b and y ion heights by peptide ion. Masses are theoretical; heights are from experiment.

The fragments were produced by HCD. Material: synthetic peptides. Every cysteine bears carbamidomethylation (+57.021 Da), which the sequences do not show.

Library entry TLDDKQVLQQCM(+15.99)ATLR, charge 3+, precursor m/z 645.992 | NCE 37
175.119 = 903 = y1, 215.139 = 963 = b2, 288.203 = 346 = y2, 330.166 = 151 = b3, 384.181 = 153 = y6^2, 389.251 = 586 = y3, 445.193 = 208 = b4, 460.288 = 964 = y4,
573.288 = 320 = b5, 607.323 = 463 = y5, 682.345 = 182 = y11^2, 701.346 = 1000 = b6, 767.354 = 817 = y6, 800.415 = 898 = b7, 895.412 = 824 = y7, 913.499 = 255 = b8,
1023.471 = 514 = y8, 1136.555 = 405 = y9, 1235.624 = 191 = y10

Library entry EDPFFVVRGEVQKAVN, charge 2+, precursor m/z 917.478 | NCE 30
133.061 = 42 = y1, 232.129 = 35 = y2, 245.077 = 172 = b2, 342.130 = 128 = b3, 431.261 = 277 = y4, 489.198 = 129 = b4, 559.320 = 84 = y5, 636.266 = 165 = b5,
735.335 = 176 = b6, 766.399 = 146 = b13^2, 787.431 = 541 = y7, 795.444 = 948 = y14^2, 801.917 = 1000 = b14^2, 834.403 = 61 = b7, 851.452 = 470 = b15^2, 990.504 = 137 = b8,
1000.553 = 74 = y9, 1099.622 = 63 = y10, 1176.568 = 255 = b10, 1198.690 = 99 = y11, 1275.637 = 264 = b11, 1345.759 = 110 = y12, 1403.695 = 428 = b12, 1531.790 = 62 = b13

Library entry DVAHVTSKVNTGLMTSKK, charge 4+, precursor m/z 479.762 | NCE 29
147.113 = 321 = y1, 215.103 = 199 = b2, 232.147 = 103 = y4^2, 275.208 = 66 = y2, 297.668 = 146 = y5^2, 354.210 = 48 = y6^2, 362.240 = 169 = y3, 403.879 = 37 = b12^3,
423.199 = 114 = b4, 433.244 = 50 = y8^2, 441.574 = 89 = b13^3, 463.287 = 687 = y4, 469.259 = 94 = b9^2, 490.266 = 46 = y9^2, 522.267 = 98 = b5, 526.280 = 88 = b10^2,
539.800 = 53 = y10^2, 544.303 = 203 = y15^3, 567.982 = 1000 = y16^3, 594.328 = 537 = y5, 601.005 = 121 = y17^3, 605.315 = 529 = b12^2, 623.315 = 90 = b6, 647.363 = 74 = y12^2,
661.857 = 230 = b13^2, 697.887 = 87 = y13^2, 707.412 = 142 = y6, 710.347 = 49 = b7, 727.377 = 80 = b14^2, 747.421 = 209 = y14^2, 764.433 = 87 = y7

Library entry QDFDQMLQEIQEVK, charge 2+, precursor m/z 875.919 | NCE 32
147.113 = 335 = y1, 244.093 = 798 = b2, 246.181 = 438 = y2, 375.224 = 255 = y3, 391.161 = 421 = b3, 503.282 = 523 = y4, 506.188 = 442 = b4, 616.366 = 430 = y5,
634.247 = 113 = b5, 745.409 = 429 = y6, 765.287 = 79 = b6, 873.468 = 672 = y7, 878.371 = 42 = b7, 986.552 = 1000 = y8, 1006.430 = 42 = b8, 1117.592 = 600 = y9,
1135.472 = 57 = b9, 1245.651 = 223 = y10, 1360.678 = 251 = y11, 1507.746 = 179 = y12, 1622.773 = 46 = y13

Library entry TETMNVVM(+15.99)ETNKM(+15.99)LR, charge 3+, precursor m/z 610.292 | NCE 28
175.119 = 99 = y1, 231.098 = 605 = b2, 332.145 = 129 = b3, 527.755 = 100 = y8^2, 577.289 = 374 = y9^2, 626.823 = 168 = y10^2, 683.844 = 520 = y11^2, 749.365 = 298 = y12^2,
778.424 = 47 = y6, 799.889 = 1000 = y13^2, 864.410 = 41 = y14^2, 907.467 = 84 = y7, 1054.502 = 138 = y8, 1153.570 = 38 = y9

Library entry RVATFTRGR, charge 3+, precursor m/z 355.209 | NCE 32
175.119 = 1000 = y1, 232.140 = 331 = y2, 256.177 = 109 = b2, 327.214 = 350 = b3, 369.206 = 129 = y6^2, 404.725 = 552 = y7^2, 428.262 = 493 = b4, 454.259 = 553 = y8^2,
575.330 = 151 = b5, 676.378 = 79 = b6

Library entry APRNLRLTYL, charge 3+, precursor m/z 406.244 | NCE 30
132.102 = 570 = y1, 169.097 = 23 = b2, 295.165 = 51 = y2, 325.198 = 17 = b3, 354.717 = 332 = b6^2, 411.259 = 121 = b7^2, 461.783 = 1000 = b8^2, 543.314 = 640 = b9^2,
552.325 = 30 = b5, 573.343 = 87 = y9^2, 922.558 = 46 = b8

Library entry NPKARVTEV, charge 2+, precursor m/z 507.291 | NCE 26
118.086 = 57 = y1, 212.103 = 78 = b2, 247.129 = 34 = y2, 340.198 = 37 = b3, 348.177 = 21 = y3, 384.230 = 64 = b7^2, 401.743 = 643 = y7^2, 411.235 = 23 = b4,
448.751 = 317 = b8^2, 450.269 = 1000 = y8^2, 567.336 = 16 = b5, 603.346 = 69 = y5, 666.405 = 28 = b6, 674.383 = 466 = y6, 767.452 = 43 = b7, 802.478 = 246 = y7,
896.495 = 25 = b8, 899.531 = 82 = y8